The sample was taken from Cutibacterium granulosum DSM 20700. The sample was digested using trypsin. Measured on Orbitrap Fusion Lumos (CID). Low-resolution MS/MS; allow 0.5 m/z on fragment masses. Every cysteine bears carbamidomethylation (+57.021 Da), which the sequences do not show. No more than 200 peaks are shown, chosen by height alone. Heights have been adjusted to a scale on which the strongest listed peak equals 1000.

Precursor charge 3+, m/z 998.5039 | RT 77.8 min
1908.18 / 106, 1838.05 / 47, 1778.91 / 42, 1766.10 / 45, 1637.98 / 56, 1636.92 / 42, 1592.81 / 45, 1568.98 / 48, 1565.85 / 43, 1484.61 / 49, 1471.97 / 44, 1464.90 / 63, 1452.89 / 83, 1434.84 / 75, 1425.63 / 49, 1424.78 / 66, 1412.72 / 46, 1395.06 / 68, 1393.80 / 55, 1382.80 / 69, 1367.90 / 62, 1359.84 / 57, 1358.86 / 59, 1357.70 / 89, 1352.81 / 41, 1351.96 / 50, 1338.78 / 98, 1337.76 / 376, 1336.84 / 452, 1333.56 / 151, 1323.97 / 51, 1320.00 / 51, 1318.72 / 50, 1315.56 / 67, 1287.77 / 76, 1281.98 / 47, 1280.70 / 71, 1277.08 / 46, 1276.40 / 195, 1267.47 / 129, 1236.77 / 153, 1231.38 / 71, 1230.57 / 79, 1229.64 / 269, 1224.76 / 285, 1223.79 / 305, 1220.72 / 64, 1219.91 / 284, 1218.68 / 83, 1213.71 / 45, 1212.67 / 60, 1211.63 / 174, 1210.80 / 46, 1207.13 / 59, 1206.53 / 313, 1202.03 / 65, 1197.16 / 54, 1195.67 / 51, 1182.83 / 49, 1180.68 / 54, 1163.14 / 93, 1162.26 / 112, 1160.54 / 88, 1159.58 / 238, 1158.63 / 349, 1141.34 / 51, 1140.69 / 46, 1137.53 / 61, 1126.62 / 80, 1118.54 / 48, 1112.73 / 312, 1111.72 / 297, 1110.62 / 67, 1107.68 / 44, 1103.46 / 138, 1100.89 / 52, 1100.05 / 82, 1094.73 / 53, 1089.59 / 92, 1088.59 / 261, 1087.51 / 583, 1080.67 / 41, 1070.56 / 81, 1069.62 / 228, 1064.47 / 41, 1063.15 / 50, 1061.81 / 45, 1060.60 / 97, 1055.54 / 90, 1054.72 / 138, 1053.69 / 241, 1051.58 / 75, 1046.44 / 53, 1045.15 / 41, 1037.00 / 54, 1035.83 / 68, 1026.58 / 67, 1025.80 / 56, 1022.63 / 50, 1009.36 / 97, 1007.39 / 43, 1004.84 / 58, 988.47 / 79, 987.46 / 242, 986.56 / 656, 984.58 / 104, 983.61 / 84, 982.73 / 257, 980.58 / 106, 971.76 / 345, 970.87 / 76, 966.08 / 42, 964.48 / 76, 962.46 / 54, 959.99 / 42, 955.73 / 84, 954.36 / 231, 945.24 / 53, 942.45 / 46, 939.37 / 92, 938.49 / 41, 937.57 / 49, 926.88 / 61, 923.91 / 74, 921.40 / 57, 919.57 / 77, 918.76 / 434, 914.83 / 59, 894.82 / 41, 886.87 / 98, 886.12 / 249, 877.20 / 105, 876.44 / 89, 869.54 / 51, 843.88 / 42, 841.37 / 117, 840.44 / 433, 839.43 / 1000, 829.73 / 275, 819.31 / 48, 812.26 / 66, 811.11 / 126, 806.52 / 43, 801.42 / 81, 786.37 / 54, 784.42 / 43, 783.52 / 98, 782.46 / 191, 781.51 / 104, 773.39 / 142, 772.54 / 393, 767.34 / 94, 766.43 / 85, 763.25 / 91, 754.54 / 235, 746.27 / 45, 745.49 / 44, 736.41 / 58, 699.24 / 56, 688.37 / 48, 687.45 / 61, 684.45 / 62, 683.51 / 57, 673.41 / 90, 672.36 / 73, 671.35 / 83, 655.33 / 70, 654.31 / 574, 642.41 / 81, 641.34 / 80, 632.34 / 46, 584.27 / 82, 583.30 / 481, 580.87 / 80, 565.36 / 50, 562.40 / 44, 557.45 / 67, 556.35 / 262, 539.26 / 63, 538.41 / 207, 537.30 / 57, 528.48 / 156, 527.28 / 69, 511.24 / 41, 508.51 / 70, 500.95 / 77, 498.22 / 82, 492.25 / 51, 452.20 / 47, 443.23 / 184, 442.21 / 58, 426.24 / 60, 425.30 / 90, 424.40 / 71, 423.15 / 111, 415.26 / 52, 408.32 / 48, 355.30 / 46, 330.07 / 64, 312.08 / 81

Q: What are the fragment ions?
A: {"423.15": "y3", "425.30": "b4-H2O", "443.23": "b4", "538.41": "b5-H2O", "539.26": "b5-H2O 13C", "556.35": "b5", "557.45": "b5 13C", "583.30": "y4", "584.27": "y4 13C", "654.31": "y5", "655.33": "y5 13C", "671.35": "b6", "772.54": "b7", "773.39": "b7 13C", "782.46": "y6", "783.52": "y6 13C", "829.73": "y15++", "839.43": "y7", "840.44": "y7 13C", "869.54": "b8", "886.12": "y16++", "918.76": "b18++", "954.36": "b19++", "982.73": "b9", "983.61": "b9 13C", "986.56": "y8", "987.46": "y8 13C", "1053.69": "b10", "1054.72": "b10 13C", "1063.15": "y20++", "1087.51": "y9", "1088.59": "y9 13C", "1110.62": "b11", "1111.72": "y21++", "1158.63": "y10", "1159.58": "y10 13C", "1162.26": "y22++", "1206.53": "b24++", "1211.63": "y11-H2O", "1219.91": "y23++", "1223.79": "b12", "1224.76": "b12 13C", "1229.64": "y11", "1230.57": "y11 13C", "1276.40": "y24++", "1336.84": "b13", "1337.76": "b13 13C", "1357.70": "y12", "1358.86": "y12 13C", "1393.80": "b14", "1636.92": "b16"}

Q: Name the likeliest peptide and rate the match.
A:
1) ESLLIDTPIAGILGDQQAATFGQACFEK	confident, 99%